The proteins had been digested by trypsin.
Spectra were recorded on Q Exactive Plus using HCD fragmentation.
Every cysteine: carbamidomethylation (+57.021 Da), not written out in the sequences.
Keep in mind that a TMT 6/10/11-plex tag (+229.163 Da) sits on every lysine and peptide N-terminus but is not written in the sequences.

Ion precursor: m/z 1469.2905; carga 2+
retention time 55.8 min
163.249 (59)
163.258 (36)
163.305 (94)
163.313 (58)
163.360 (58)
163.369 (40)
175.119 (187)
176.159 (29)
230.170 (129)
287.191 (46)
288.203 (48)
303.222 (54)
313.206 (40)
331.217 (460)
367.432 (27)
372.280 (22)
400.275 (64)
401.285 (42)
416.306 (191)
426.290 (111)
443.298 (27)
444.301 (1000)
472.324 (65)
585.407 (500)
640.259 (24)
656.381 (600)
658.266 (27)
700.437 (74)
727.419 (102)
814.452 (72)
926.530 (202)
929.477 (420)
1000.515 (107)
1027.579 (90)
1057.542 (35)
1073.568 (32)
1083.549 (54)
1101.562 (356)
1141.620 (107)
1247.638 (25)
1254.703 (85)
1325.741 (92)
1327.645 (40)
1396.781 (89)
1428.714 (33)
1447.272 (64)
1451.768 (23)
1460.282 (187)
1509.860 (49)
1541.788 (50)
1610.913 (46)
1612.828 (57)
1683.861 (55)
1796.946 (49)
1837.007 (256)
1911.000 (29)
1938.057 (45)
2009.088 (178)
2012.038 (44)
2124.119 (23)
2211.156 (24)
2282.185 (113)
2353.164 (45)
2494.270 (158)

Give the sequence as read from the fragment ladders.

Since the precursor at m/z 1469.2905 has charge 2+, its neutral mass is 2936.566 Da.

Starting from water plus a proton (19.018), the y series reads from the C-terminus:
y1 175.119: +156.101 = R
y2 288.203: +113.084 = L/I
y3 401.285: +113.082 = L/I
y4 472.324: +71.039 = A
y5 585.407: +113.083 = L/I
y6 700.437: +115.030 = D
y8 926.530: +226.093 = a gap that could be E + P
y9 1027.579: +101.049 = T
y10 1141.620: +114.041 = N
y11 1254.703: +113.083 = L/I
y12 1325.741: +71.038 = A
y13 1396.781: +71.040 = A
y14 1509.860: +113.079 = L/I
y15 1610.913: +101.053 = T
y17 1837.007: +226.094 = a gap that could be E + P
y18 1938.057: +101.050 = T
y19 2009.088: +71.031 = A
y20 2124.119: +115.031 = D
y21 2211.156: +87.037 = S
y22 2282.185: +71.029 = A
y24 2494.270: +212.085 = a gap that could be D + P
Delta (MH+ - last y): 443.30 = a gap that could be L/I + T, after taking off the terminal +229.16

We read the b series from the N-terminus, starting from a proton (1.007):
b1 331.217: +330.210 = T with the terminal +229.16
b2 444.301: +113.084 = L/I
b4 656.381: +212.080 = a gap that could be D + P
b5 727.419: +71.038 = A
b6 814.452: +87.033 = S
b7 929.477: +115.025 = D
b8 1000.515: +71.038 = A
b9 1101.562: +101.047 = T
b? 1428.714: +327.152 = residues left unassigned
b? 1541.788: +113.074 = L/I
b? 1612.828: +71.040 = A
b? 1683.861: +71.033 = A
b? 1796.946: +113.085 = L/I
b? 1911.000: +114.054 = N
b? 2012.038: +101.038 = T
b? 2353.164: +341.126 = residues left unassigned

From these steps alone: TL[gap 212.080]ASDAT[gap 226.094]TLAALNT[gap 226.093]DLALLR. Any L could be I.

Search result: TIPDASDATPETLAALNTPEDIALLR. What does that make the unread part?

PD accounts for the 212.080 gap (calc. 212.080).
PE accounts for the 226.094 gap (calc. 226.095).
PE accounts for the 226.093 gap (calc. 226.095).
Peptide mass: 2936.555 Da (calculated).

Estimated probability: 0.99
Fragment assignments: 175.119 [y1], 230.170 [intact tag], 288.203 [y2], 303.222 [a1], 331.217 [b1], 401.285 [y3], 416.306 [a2], 426.290 [b2-H2O], 444.301 [b2], 472.324 [y4], 585.407 [y5], 656.381 [b4], 700.437 [y6], 727.419 [b5], 814.452 [b6], 926.530 [y8], 929.477 [b7], 1000.515 [b8], 1027.579 [y9], 1073.568 [a9], 1083.549 [b9-H2O], 1101.562 [b9], 1141.620 [y10], 1247.638 [y24(2+)], 1254.703 [y11], 1325.741 [y12], 1396.781 [y13], 1428.714 [b12], 1460.282 [prec-H2O(2+)], 1509.860 [y14], 1541.788 [b13], 1610.913 [y15], 1612.828 [b14], 1683.861 [b15], 1796.946 [b16], 1837.007 [y17], 1911.000 [b17], 1938.057 [y18], 2009.088 [y19], 2012.038 [b18], 2124.119 [y20], 2211.156 [y21], 2282.185 [y22], 2353.164 [b21], 2494.270 [y24]